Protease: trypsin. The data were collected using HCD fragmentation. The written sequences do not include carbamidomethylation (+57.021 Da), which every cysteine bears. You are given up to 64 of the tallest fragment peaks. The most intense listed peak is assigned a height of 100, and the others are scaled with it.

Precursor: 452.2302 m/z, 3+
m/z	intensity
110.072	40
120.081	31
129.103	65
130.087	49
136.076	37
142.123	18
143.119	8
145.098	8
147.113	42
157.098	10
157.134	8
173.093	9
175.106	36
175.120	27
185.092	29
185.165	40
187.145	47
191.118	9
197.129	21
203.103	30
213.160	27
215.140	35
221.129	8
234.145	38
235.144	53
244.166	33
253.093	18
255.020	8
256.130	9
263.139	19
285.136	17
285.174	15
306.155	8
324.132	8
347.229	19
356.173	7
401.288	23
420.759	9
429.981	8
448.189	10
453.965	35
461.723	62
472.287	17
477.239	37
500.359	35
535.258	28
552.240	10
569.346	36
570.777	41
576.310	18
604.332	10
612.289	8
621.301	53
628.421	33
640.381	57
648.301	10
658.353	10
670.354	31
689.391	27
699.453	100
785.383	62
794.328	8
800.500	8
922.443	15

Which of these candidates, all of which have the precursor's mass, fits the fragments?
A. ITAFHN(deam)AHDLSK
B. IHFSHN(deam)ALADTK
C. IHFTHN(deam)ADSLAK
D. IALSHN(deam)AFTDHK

Answer: A

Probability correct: 99%
Assignments: H immonium (110.07); F immonium (120.08); y1-H2O (129.10); y1-NH3 (130.09); y1 (147.11); a2 (187.15); b2-H2O (197.13); b2 (215.14); y2 (234.15); internal HN(deam)A (324.13); y3 (347.23); internal AFH (356.17); y8++ (461.72); y9++ (535.26); y10++ (570.78); y11++ (621.30); y6 (670.35); y7 (785.38); y8 (922.44)